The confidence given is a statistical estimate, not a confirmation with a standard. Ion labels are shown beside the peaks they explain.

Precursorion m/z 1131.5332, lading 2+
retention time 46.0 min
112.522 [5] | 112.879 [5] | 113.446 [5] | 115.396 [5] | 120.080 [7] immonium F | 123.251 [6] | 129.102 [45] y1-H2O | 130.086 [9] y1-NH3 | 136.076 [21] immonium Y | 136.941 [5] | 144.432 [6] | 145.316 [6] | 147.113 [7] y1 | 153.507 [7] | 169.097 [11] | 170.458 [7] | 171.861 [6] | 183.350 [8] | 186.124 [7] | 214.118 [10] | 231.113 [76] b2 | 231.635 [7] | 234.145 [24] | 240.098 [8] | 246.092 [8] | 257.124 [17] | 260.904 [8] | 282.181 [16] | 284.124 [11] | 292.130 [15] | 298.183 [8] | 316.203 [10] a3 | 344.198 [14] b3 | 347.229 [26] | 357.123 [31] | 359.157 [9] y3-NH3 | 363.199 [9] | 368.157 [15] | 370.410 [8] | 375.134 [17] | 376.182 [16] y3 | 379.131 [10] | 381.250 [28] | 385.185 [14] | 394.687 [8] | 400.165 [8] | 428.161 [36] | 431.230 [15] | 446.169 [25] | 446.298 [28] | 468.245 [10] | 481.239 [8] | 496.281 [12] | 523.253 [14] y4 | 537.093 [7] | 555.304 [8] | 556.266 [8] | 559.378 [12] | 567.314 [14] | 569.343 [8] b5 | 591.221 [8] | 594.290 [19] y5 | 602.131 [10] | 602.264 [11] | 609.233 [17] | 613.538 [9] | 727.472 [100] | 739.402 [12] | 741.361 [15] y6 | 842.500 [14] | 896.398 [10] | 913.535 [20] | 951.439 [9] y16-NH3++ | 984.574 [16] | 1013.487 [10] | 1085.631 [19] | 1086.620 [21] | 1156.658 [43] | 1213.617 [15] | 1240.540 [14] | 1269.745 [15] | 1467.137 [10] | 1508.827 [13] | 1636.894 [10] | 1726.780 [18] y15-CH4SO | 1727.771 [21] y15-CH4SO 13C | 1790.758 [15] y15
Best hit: (+26.02)-FGIKPVM(+15.99)GEDNYQFAFNDK
Confidence: probable, 85%
Theoretical neutral mass: 2261.0463 Da; Mass error: +2.4 ppm; Bond coverage: 9 of 18; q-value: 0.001; Stretches of unproven order: F1-G2, V6-Q13, N17-D18

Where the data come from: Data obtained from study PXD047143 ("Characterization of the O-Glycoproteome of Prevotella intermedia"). Sample origin: Prevotella intermedia ATCC 25611 = DSM 20706. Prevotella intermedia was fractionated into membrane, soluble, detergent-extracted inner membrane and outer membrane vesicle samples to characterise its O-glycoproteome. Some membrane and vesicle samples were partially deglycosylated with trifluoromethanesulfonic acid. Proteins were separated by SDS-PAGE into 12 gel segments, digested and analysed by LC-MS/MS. Recorded for this sample: strain: ATCC 25611. The protease here was trypsin. For these measurements the instrument was Orbitrap Fusion Lumos.